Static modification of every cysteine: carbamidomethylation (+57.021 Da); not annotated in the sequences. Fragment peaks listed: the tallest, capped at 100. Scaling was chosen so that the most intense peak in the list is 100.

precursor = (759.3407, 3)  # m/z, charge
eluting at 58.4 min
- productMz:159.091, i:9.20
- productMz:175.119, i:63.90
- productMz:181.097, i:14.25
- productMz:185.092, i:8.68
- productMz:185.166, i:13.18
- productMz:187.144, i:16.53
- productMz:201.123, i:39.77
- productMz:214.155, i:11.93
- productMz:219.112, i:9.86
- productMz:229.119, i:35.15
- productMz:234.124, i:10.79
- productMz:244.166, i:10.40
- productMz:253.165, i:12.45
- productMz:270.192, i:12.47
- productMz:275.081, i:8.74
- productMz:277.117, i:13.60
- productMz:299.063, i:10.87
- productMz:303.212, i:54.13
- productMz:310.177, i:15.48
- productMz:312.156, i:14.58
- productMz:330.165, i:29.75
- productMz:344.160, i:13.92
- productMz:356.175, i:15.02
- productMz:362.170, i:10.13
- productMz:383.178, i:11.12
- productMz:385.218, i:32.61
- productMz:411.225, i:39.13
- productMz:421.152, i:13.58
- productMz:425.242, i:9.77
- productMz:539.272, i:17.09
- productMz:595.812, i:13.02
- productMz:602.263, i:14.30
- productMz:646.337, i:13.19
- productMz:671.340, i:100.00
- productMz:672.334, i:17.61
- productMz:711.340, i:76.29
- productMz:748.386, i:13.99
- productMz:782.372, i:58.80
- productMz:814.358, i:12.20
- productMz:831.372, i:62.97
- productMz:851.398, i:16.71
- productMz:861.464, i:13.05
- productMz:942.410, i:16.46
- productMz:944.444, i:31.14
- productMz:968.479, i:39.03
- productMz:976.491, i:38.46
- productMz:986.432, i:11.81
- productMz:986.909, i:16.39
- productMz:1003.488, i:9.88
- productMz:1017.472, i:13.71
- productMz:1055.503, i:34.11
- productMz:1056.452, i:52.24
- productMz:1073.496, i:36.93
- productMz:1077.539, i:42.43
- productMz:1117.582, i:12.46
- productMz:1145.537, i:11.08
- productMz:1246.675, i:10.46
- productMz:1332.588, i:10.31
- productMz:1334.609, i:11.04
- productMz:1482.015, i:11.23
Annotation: {"310.177": "y2 +YK", "411.225": "y3 +T", "671.340": "y5 +PY", "831.372": "y6 +C", "944.444": "y7 +I", "1073.496": "y8 +E", "1334.609": "y10 +NF", "270.192": "b2 +IR", "385.218": "b3 +D", "711.340": "b6 +PND", "356.175": "b6^2+", "782.372": "b7 +A", "942.410": "b8 +C", "1056.452": "b9 +N", "602.263": "b10^2+ +F", "253.165": "b2-17", "383.178": "b7-17^2+", "275.081": "int CN", "277.117": "int FE", "344.160": "int PYT-18", "362.170": "int PYT", "421.152": "int CPY"}
First choice: IRDPNDACNFEICPYTYK, very strong
Mass error: -1.5 ppm; Bond coverage: 12 of 17; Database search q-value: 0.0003; From protein: Chitin-binding type-2 domain-containing protein (DPMN_064731, A0A9D4CE42); Position in protein: 1512-1529; Species: Dreissena polymorpha; Order taken from the database: I1-R2, P4-D6, P14-Y15, Y17-K18

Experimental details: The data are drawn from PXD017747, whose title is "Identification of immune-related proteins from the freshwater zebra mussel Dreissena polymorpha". The sample under study is from Dreissena polymorpha. Cleavage enzyme: trypsin. The instrument used was Q Exactive HF.